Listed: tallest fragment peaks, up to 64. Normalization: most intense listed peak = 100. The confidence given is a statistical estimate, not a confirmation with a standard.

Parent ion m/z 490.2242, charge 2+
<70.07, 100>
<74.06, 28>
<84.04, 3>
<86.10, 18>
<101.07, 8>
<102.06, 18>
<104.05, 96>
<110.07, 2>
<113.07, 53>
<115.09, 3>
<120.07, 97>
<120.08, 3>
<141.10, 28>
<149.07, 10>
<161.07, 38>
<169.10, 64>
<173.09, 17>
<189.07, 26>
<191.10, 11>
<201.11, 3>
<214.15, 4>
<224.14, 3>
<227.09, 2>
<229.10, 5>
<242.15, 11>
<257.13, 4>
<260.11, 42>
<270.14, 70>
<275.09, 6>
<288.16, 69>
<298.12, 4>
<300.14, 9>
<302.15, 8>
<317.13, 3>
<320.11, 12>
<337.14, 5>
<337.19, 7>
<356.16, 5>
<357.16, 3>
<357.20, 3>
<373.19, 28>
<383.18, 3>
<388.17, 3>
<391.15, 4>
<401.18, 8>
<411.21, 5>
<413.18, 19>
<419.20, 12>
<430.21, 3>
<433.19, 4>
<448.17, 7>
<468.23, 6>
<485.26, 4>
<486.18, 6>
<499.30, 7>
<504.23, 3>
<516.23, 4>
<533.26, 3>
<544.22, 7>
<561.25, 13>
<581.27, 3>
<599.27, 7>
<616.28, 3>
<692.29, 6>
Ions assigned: 120.07 is y1 +T, 191.10 is y2 +A, 288.16 is y3 +P, 419.20 is y4 +M, 189.07 is b2 +GM, 320.11 is b3 +M, 448.17 is b4 +Q, 561.25 is b5 +L, 692.29 is b6 +M, 102.06 is y1-18, 173.09 is y2-18, 270.14 is y3-18, 401.18 is y4-18, 544.22 is b5-17, 161.07 is a2, 533.26 is a5, 141.10 is internal PA-28, 169.10 is internal PA, 201.11 is internal MP-28, 214.15 is internal QL-28, 229.10 is internal MP, 242.15 is internal QL, 260.11 is internal MQ, 300.14 is internal MPA, 373.19 is internal MQL, 391.15 is internal MMQ, 504.23 is internal MMQL, 70.07 is immonium P, 74.06 is immonium T, 84.04 is immonium Q-17, 86.10 is immonium L/I, 101.07 is immonium Q, 104.05 is immonium M
Best candidate: GMMQLMPAT, probability 99%
Modified residues: none | Mass error: +0.2 ppm | Bonds covered: 7 of 8 | Protein match: Soluble lytic murein transglycosylase SdpA (sdpA, A0A0H3C7P1) | Species: Caulobacter vibrioides

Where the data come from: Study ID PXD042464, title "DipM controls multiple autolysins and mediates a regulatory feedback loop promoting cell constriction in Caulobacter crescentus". Sample: Caulobacter vibrioides. Sample details: strain: NA1000 derivative; material: cells; extract: anti-FLAG co-immunoprecipitation after formaldehyde crosslinking. Protease used: trypsin. Measured on Q Exactive Plus (HCD).